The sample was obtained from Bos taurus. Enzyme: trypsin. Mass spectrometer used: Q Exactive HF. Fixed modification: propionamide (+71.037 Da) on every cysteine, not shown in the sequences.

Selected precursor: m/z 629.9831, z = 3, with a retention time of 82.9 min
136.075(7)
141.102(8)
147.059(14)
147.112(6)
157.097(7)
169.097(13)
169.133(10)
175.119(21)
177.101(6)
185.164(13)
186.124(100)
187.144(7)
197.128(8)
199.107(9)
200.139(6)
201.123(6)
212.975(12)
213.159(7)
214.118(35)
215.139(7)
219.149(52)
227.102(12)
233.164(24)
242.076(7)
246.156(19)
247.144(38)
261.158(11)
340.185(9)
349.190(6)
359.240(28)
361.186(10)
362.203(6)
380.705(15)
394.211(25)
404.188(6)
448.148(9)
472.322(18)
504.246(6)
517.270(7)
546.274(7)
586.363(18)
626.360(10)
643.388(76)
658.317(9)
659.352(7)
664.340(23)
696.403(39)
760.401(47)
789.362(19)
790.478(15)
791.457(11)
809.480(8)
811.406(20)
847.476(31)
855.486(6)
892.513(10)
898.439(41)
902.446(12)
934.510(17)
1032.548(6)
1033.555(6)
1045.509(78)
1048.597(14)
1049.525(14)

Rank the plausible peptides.
FVFITGCDSGFGNLLAR (high, 99%)

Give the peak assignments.
* 643.39 = y(6)
* 219.15 = a(2)
* 247.14 = b(2)
* 847.48 = y(8)
* 359.24 = y(3)
* 394.21 = b(3)
* 175.12 = y(1)
* 246.16 = y(2)
* 586.36 = y(5)
* 472.32 = y(4)
* 934.51 = y(9)
* 1049.53 = y(10)
* 626.36 = y(6)-NH3
* 448.15 = internal-TGCD

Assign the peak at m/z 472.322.
For m/z 472.322, the assignment is y(4): the last 4 residues (LLAR), charge 1+.